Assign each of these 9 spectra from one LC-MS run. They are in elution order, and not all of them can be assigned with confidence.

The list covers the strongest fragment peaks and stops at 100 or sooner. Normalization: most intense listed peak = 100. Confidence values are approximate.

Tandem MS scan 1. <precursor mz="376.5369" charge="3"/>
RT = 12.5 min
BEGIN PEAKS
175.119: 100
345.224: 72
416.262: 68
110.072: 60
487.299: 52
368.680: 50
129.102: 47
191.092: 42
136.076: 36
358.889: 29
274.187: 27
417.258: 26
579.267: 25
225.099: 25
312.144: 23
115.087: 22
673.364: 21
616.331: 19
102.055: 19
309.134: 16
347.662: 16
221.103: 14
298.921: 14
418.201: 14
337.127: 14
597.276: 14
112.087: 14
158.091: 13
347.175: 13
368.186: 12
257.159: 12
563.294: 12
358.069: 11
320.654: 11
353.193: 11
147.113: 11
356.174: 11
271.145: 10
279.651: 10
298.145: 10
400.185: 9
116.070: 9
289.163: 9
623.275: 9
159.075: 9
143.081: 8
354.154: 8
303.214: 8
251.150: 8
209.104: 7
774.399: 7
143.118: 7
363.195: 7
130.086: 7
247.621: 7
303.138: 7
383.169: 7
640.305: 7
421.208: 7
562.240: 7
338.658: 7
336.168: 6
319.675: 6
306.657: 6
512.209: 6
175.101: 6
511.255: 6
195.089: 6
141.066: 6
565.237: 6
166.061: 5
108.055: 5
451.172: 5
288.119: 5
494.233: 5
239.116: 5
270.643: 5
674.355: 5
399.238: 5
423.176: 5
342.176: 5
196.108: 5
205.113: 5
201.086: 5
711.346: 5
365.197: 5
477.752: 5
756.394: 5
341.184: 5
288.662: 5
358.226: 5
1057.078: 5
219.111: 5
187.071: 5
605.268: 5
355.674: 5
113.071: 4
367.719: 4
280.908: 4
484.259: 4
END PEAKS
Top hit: KSHTGEAAAVR at M+1
Conf.: 0.99
Runners-up: none
Taxon: Mus musculus
Peaks accounted for:
102.055 imm E
110.072 imm H
112.087 imm R-NH3
115.087 internal AA-CO
141.066 internal TG-H2O
143.081 internal AA
158.091 y1-NH3
159.075 internal TG
175.119 y1
187.071 internal GE
201.086 internal EA
219.111 b4-NH3²⁺
221.103 internal HT-H2O
225.099 internal SH
239.116 internal HT
247.621 b5-NH3²⁺
257.159 y2-NH3
274.187 y2
288.119 internal TGE
312.144 b6-NH3²⁺
320.654 b6²⁺
336.168 b3-NH3
345.224 y3
347.662 b7-NH3²⁺
353.193 b3
356.174 b7²⁺
383.169 internal SHTG
399.238 y4-NH3
416.262 y4
418.201 b9-H2O²⁺
487.299 y5
494.233 b5-NH3
623.275 b6-NH3
640.305 b6
673.364 y7
711.346 b7
756.394 y8-H2O

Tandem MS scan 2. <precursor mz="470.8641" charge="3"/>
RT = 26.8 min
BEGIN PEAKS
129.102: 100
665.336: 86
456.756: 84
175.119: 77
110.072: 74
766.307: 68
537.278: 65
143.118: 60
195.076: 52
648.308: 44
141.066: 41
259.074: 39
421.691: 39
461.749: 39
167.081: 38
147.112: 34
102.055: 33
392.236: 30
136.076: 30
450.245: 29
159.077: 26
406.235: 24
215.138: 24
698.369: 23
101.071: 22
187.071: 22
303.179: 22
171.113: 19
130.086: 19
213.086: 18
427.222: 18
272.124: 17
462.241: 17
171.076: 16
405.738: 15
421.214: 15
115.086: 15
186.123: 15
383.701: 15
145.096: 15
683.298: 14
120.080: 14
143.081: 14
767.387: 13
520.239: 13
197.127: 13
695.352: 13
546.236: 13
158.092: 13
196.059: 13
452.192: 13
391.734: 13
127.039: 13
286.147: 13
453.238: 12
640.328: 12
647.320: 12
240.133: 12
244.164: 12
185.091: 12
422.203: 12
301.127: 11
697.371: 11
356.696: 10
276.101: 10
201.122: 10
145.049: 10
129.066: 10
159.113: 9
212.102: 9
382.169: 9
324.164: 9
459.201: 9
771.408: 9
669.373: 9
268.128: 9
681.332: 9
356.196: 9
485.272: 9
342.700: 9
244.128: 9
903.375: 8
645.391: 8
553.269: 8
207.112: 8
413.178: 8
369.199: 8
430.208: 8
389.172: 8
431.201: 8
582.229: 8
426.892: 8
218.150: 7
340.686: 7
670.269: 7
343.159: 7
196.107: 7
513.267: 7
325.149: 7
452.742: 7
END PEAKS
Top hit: ADSAYHPSC[Carbamidomethyl]TC[Propionamide]K
Conf.: 0.40
Runners-up: none
Peaks accounted for:
110.072 imm H
129.102 y1-H2O
130.086 y1-NH3
136.076 imm Y
147.112 y1
159.077 a2
187.071 b2
422.203 y3
452.192 y7²⁺
582.229 y4
670.269 y11²⁺
766.307 y6
903.375 y7

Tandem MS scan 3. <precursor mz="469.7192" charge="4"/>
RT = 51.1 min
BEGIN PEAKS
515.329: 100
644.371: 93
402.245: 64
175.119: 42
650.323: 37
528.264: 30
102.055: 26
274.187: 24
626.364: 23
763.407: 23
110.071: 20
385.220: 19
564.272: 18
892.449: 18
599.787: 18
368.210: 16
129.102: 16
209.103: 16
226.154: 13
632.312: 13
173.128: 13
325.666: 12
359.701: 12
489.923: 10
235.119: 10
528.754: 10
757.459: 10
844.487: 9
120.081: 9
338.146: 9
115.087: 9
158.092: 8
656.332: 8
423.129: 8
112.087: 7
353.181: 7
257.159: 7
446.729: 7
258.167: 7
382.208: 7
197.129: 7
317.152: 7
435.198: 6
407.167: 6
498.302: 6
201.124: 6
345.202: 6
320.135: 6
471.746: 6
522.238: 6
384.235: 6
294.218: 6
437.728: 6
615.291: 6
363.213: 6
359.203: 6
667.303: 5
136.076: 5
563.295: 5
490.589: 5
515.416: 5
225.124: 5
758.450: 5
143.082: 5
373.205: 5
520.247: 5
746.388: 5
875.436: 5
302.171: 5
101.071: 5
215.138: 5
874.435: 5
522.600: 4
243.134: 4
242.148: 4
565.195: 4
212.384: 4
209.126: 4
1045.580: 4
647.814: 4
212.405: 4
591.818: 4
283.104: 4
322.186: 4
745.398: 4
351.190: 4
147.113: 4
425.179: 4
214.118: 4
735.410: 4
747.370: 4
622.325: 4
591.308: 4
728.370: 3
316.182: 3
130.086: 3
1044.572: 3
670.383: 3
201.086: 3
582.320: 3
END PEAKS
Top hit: AAC[Trioxidation]DRLAADC[Carbamidomethyl]AHELRR
Conf.: 0.85
Runners-up: none
Taxon: Mus musculus
Peaks accounted for:
102.055 imm E
110.071 imm H
112.087 imm R-NH3
115.087 a2
143.082 b2
158.092 y1-NH3
175.119 y1
283.104 b5²⁺
489.923 y12³⁺
520.247 y8-NH3²⁺
528.264 y13³⁺
528.754 y8²⁺
564.272 y9²⁺
565.195 b5
599.787 y10²⁺
647.814 y11-NH3²⁺
656.332 y11²⁺

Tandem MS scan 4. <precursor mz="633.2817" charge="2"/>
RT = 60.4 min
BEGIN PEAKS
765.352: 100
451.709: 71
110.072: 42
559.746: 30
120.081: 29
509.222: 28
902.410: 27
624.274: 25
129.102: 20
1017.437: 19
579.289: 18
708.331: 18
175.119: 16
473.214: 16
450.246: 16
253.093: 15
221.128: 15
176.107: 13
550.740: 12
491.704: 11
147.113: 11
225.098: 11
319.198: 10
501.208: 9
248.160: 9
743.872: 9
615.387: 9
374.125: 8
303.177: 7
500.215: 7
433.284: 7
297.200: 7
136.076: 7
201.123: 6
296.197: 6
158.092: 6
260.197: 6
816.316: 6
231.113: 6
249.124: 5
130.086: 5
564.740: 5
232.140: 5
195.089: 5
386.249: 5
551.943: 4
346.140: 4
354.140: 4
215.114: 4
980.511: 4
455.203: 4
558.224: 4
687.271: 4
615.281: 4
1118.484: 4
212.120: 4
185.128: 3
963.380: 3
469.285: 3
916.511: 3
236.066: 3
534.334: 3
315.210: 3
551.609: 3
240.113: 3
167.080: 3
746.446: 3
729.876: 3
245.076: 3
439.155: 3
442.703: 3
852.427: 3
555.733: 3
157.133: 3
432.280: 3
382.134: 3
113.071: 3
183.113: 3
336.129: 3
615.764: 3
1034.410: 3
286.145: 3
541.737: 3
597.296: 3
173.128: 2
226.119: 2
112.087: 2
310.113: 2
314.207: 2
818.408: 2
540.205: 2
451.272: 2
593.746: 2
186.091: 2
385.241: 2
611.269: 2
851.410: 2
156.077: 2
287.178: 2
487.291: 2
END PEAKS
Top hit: FTDHGEEFAGR
Conf.: 0.99
Runners-up: none
Taxon: Mus musculus; Specificity: one end was not made by the enzyme
Peaks accounted for:
110.072 imm H
112.087 imm R-NH3
120.081 imm F
158.092 y1-NH3
175.119 y1
195.089 internal HG
215.114 y2-NH3
221.128 a2
225.098 internal DH-CO
231.113 b2-H2O
232.140 y2
249.124 b2
253.093 internal DH
303.177 y3
310.113 internal DHG
336.129 internal TDH-H2O
346.140 b3-H2O
354.140 internal TDH
439.155 internal DHGE
442.703 y8-H2O²⁺
450.246 y4
451.709 y8²⁺
473.214 a4
500.215 y9-H2O²⁺
501.208 b4
509.222 y9²⁺
550.740 y10-H2O²⁺
558.224 b5
559.746 y10²⁺
579.289 y5
624.274 parent-H2O²⁺
687.271 b6
708.331 y6
765.352 y7
816.316 b7
902.410 y8
963.380 b8
1017.437 y9
1118.484 y10

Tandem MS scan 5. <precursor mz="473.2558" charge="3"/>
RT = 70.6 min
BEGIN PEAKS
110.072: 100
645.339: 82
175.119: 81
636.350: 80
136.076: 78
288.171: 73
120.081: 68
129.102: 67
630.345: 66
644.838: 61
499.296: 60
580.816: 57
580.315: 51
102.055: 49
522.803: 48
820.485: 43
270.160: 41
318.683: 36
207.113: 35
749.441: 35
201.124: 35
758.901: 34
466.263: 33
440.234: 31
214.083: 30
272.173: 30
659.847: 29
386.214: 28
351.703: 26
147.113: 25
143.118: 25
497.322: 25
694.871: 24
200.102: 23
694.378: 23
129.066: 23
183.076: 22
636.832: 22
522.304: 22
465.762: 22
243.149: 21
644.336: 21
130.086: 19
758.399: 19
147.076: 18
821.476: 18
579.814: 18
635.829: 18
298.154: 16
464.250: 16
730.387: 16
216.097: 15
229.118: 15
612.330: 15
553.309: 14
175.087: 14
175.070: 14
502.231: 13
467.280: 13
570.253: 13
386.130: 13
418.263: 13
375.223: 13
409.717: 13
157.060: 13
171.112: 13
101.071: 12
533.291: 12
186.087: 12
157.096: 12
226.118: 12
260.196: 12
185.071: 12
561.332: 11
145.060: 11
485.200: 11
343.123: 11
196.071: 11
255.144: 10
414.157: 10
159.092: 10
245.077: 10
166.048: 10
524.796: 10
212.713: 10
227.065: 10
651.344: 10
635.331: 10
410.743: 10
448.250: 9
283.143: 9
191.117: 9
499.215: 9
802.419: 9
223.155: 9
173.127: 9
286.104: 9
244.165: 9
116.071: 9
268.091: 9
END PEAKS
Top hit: VGSS[Dehydrated]GDIALHLNPR
Conf.: 0.55
Runners-up: VGS[Dehydrated]SGDIALHLNPR, 0.35
Taxon: Mus musculus
Peaks accounted for (first sequence):
110.072 imm H
129.102 a2
157.096 b2
175.119 y1
196.071 internal GSS[Dehydrated]-H2O
214.083 internal GSS[Dehydrated]
226.118 b3-H2O
255.144 y2-NH3
272.173 y2
318.683 y5²⁺
375.223 y6²⁺
386.214 y3
410.743 y7²⁺
440.234 y13³⁺
467.280 y8²⁺
485.200 b6
499.296 y4
524.796 y9²⁺
553.309 y10²⁺
636.350 y5
651.344 y13-NH3²⁺
659.847 y13²⁺
749.441 y6
820.485 y7

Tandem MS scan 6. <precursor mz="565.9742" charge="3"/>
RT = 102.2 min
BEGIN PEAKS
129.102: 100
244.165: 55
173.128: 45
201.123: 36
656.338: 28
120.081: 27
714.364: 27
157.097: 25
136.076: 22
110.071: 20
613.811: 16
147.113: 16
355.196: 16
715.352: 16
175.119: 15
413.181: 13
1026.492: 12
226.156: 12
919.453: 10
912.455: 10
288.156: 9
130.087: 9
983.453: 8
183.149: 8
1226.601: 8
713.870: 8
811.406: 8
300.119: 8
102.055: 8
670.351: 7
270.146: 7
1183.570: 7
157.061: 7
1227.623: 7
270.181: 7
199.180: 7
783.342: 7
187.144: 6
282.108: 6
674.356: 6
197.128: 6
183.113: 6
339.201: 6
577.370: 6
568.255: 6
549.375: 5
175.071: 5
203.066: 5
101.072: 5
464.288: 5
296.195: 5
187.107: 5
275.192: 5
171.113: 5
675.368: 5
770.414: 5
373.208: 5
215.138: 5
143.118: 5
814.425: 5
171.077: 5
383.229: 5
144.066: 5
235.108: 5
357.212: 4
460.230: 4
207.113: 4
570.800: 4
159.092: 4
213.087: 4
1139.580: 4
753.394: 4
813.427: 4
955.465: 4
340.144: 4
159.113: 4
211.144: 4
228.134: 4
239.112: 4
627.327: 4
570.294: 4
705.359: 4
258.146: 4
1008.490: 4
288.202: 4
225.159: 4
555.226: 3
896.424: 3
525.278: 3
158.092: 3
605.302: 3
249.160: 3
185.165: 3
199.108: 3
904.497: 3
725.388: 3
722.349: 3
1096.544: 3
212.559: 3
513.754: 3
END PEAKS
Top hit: GVISLSLNTHW[Oxidation]VEPK
Conf.: 0.75
Runners-up: none
Peaks accounted for:
102.055 imm E
110.071 imm H
129.102 a2
130.087 y1-NH3
147.113 y1
157.097 b2
159.092 imm W
173.128 internal IS-CO
183.113 internal IS-H2O
187.107 y3²⁺
201.123 internal IS
226.156 y2-H2O
228.134 internal LN
239.112 internal TH
244.165 y2
270.146 internal SLS-H2O
270.181 b3
288.156 internal SLS
339.201 b4-H2O
355.196 y3-H2O
357.212 b4
373.208 y3
513.754 y8²⁺
555.226 internal NTHW[Oxidation]
568.255 internal HW[Oxidation]VE
570.294 y9²⁺
570.800 y9²⁺+i
605.302 y10-NH3²⁺
613.811 y10²⁺
656.338 y5-H2O
670.351 y11²⁺
674.356 y5
705.359 y12-NH3²⁺
713.870 y12²⁺
770.414 y13²⁺
811.406 y6
912.455 y7
1008.490 y8-H2O
1026.492 y8
1139.580 y9
1226.601 y10

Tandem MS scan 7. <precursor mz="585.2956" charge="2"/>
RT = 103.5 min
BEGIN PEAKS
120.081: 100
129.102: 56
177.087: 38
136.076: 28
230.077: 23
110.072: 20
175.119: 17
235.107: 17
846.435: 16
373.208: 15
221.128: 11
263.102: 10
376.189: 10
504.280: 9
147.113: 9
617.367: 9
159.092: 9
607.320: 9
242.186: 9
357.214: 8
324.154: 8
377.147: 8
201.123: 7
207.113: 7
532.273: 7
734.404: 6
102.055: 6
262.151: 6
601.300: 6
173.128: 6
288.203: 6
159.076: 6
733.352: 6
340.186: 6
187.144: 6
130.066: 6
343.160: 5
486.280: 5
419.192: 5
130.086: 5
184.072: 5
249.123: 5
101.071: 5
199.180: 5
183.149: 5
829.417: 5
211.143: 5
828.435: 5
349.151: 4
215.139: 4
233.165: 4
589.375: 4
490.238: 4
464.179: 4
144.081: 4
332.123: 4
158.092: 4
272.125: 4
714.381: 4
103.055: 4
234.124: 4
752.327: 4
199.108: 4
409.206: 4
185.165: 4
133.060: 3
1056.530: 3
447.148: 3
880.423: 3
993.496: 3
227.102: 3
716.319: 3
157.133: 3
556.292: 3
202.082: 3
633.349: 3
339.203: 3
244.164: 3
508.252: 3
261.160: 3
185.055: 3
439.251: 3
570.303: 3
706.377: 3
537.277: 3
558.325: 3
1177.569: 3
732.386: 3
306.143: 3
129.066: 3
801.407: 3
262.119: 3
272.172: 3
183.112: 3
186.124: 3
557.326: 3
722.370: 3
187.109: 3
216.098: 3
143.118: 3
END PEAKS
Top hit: LKDFLN[Deamidated]NFSA
Conf.: 0.65
Runners-up: LKDFLNN[Deamidated]FSA, 0.35
Taxon: Mus musculus
Peaks accounted for (first sequence):
120.081 imm F
159.076 y2-H2O
177.087 y2
242.186 b2
306.143 y3-H2O
324.154 y3
339.203 b3-H2O
340.186 b3-NH3
343.160 internal LN[Deamidated]N
349.151 internal NFS
357.214 b3
376.189 internal DFL
377.147 internal N[Deamidated]NF
464.179 internal N[Deamidated]NFS
486.280 b4-H2O
504.280 b4
589.375 a5
617.367 b5
714.381 b6-H2O
732.386 b6
828.435 b7-H2O
829.417 b7-NH3
846.435 b7
993.496 b8

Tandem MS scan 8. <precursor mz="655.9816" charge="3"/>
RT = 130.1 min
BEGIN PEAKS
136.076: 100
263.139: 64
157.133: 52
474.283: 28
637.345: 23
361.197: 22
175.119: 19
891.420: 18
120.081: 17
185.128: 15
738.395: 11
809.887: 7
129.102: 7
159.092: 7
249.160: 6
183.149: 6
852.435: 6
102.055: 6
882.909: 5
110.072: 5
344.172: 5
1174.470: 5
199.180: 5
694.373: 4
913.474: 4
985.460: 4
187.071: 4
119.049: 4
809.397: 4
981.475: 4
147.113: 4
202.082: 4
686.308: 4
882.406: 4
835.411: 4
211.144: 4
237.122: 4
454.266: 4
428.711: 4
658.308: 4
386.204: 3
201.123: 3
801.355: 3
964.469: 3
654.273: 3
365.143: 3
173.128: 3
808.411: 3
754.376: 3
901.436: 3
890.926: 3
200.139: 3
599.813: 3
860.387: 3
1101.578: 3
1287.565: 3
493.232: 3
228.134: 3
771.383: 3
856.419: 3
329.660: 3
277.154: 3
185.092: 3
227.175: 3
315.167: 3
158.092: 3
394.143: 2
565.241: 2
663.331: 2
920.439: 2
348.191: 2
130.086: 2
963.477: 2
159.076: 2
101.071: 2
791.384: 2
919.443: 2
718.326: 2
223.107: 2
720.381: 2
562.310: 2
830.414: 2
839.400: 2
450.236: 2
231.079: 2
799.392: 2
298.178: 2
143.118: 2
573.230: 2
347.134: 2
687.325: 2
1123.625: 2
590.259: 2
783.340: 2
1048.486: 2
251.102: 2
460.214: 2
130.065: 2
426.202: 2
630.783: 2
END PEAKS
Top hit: none found

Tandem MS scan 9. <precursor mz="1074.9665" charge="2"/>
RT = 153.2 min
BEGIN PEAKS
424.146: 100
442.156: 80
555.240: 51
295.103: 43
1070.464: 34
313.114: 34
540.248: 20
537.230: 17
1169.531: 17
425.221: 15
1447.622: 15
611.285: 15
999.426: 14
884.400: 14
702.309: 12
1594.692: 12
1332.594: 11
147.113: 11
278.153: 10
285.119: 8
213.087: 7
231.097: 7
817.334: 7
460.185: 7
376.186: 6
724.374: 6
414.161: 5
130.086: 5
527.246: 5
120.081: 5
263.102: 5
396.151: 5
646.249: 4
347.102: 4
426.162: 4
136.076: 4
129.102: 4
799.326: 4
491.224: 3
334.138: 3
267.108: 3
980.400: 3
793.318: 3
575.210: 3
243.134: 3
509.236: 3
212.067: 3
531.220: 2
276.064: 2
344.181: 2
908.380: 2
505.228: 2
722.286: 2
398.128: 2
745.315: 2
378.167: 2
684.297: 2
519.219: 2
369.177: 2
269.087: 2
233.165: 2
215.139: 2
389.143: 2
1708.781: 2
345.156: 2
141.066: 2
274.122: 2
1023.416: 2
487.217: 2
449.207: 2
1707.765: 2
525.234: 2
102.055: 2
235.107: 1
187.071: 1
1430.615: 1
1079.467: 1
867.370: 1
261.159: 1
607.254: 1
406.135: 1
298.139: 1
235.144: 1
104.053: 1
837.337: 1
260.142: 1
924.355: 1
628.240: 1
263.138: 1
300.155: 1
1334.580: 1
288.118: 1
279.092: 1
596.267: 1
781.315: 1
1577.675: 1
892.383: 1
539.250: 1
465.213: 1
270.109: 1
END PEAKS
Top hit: GN[Ammonia-loss]GTELFDYVADC[Carbamidomethyl]LADFMK
Conf.: 0.70
Runners-up: none
Peaks accounted for:
102.055 imm E
104.053 imm M
120.081 imm F
129.102 y1-H2O
130.086 y1-NH3
136.076 imm Y
147.113 y1
187.071 internal AD
212.067 b3
213.087 internal TE-H2O
215.139 internal EL-CO
231.097 internal TE
233.165 internal LF-CO
235.107 internal FD-CO
235.144 internal YV-CO
243.134 internal EL
260.142 y2-H2O
261.159 internal LF
263.102 internal FD
263.138 internal YV
270.109 internal GTE-H2O
274.122 internal C[Carbamidomethyl]L
276.064 internal DC[Carbamidomethyl]
278.153 y2
285.119 a4
288.118 internal GTE
295.103 b4-H2O
300.155 internal LAD
313.114 b4
334.138 internal ADF
344.181 internal TEL
345.156 internal C[Carbamidomethyl]LA
347.102 internal ADC[Carbamidomethyl]
376.186 internal LFD
378.167 internal DYV
414.161 a5
424.146 b5-H2O
425.221 y3
426.162 internal FDY
442.156 b5
460.185 internal ADC[Carbamidomethyl]L
505.228 internal ELFD
525.234 internal FDYV
527.246 a6
537.230 b6-H2O
539.250 internal LFDY
540.248 y4
555.240 b6
611.285 y5
684.297 b7-H2O
702.309 b7
724.374 y6
799.326 b8-H2O
817.334 b8
867.370 y7-NH3
884.400 y7
980.400 b9
999.426 y8
1070.464 y9
1079.467 b10
1169.531 y10
1332.594 y11
1447.622 y12
1577.675 y13-NH3
1594.692 y13
1707.765 y14
1708.781 y14+i

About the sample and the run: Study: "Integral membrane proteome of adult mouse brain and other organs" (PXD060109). Taxon: Mus musculus. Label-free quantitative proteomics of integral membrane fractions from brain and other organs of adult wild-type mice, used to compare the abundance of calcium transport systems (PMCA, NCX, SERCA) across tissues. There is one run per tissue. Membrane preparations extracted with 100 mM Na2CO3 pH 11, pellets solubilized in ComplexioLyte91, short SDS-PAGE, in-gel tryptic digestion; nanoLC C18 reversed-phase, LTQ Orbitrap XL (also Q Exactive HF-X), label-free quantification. Digestion protease: trypsin.